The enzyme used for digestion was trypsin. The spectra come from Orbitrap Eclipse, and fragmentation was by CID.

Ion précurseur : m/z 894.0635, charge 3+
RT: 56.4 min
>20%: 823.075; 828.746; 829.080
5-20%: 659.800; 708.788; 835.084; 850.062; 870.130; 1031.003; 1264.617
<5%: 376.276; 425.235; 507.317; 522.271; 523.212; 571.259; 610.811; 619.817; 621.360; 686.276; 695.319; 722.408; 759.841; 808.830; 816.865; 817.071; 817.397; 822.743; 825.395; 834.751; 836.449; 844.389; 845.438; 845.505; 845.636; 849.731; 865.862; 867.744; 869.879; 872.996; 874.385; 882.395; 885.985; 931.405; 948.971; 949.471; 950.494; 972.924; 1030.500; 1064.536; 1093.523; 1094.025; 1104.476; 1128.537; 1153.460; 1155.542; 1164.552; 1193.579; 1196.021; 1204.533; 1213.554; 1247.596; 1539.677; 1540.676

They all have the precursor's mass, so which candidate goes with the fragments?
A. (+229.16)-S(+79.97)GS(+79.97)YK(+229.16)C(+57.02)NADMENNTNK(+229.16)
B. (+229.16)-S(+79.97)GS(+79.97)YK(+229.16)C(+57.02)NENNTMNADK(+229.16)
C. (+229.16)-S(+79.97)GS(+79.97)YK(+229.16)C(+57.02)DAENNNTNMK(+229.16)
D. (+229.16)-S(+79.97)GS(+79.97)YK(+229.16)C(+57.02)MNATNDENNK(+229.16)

C; (+229.16)-S(+79.97)GS(+79.97)YK(+229.16)C(+57.02)DAENNNTNMK(+229.16). Matched b and y fragment ions: 5 for A, 5 for B, 15 for C and 5 for D.

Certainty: high, 99%
Peaks accounted for: y1 +K(+229.16) = 376.276, y2 +M = 507.317, y3 +N = 621.360, y4 +T = 722.408, y5 +N = 836.449, y6 +N = 950.494, y7 +N = 1064.536, y8 +E = 1193.579, y9 +A = 1264.617, y11 +C(+57.02)D = 1539.677, y12^2 +K(+229.16) = 948.971, y13^2 +Y = 1030.500, b5^2 = 571.259, b7^2 +C(+57.02)D = 708.788, b9^2 +AE = 808.830, y9-NH3 = 1247.596, y15-H3PO4^2 = 1093.523, b3-H3PO4 = 523.212, b4-H3PO4 = 686.276, b5-H3PO4^2 = 522.271, b7-H3PO4^2 = 659.800, b8-H3PO4^2 = 695.319, b9-H3PO4^2 = 759.841, b10-H3PO4^2 = 816.865, y12^2 iso1 = 949.471, y13^2 iso1 = 1031.003, y15-H3PO4^2 iso1 = 1094.025, y11 iso1 = 1540.676